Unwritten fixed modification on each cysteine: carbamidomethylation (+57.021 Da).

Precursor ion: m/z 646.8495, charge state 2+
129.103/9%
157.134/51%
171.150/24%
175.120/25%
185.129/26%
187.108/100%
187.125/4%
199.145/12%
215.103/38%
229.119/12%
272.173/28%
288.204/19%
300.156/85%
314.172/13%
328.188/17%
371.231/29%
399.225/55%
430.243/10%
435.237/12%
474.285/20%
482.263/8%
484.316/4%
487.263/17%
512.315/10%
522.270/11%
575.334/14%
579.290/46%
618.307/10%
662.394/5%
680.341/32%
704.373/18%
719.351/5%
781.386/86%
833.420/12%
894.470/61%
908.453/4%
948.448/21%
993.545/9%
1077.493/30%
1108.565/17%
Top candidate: AIDVLTTGSYPR, probability 0.99
Molecular formula: C57H93N15O19
Monoisotopic mass: 1291.6772 Da
Error: +5.6 ppm
Cleavages seen: 10 of 11
Protein's organism: Homo sapiens
Fragment assignments:
- a2, 157.134
- y1, 175.120
- b2, 185.129
- DV-CO internal, 187.108
- DV internal, 215.103
- ID internal, 229.119
- y2, 272.173
- b3, 300.156
- IDV internal, 328.188
- a4, 371.231
- b4, 399.225
- y3, 435.237
- a5, 484.316
- b5, 512.315
- y4, 522.270
- y5, 579.290
- y6, 680.341
- y7, 781.386
- y8, 894.470
- y9, 993.545
- y10, 1108.565

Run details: The sample derives from Homo sapiens. The technique used to fragment the peptides was HCD.